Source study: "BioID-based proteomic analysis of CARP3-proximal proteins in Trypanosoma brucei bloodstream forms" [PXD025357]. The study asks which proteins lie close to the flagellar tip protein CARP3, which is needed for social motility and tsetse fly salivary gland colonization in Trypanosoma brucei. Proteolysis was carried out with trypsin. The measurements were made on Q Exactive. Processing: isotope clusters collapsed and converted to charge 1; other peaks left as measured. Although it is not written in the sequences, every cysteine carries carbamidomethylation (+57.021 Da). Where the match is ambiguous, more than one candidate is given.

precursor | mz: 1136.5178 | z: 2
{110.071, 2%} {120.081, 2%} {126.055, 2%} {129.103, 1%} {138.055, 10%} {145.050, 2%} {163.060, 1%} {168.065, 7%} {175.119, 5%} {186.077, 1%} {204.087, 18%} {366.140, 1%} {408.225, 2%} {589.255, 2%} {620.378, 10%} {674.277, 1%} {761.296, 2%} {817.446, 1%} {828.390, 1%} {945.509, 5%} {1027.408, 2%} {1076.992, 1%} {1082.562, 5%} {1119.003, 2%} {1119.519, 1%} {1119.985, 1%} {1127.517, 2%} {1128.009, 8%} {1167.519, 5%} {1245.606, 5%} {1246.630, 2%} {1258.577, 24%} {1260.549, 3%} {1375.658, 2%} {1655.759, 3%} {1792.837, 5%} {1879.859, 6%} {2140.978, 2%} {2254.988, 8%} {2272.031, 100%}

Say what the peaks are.
- 175.119: y1
- 817.446: y7
- 945.509: y8
- 1082.562: y9
- 1245.606: y10
- 1655.759: y14
- 828.390: y14^2+
- 1792.837: y15
- 1879.859: y16
- 2140.978: y18
- 674.277: b6
- 761.296: b7
- 1027.408: b9
- 1127.517: precursor-H2O^2+
- 1128.009: precursor-NH3^2+
- 110.071: immonium H
- 120.081: immonium F

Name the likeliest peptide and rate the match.
MNFSHGSHEYHQTTINNVR [secure]

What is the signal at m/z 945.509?
m/z 945.509 corresponds to y8, i.e. the last 8 residues (QTTINNVR), charge 1+.

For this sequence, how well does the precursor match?
The m/z calculates to 1136.5192, so the error is -1.3 ppm.

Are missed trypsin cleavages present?
No missed sites.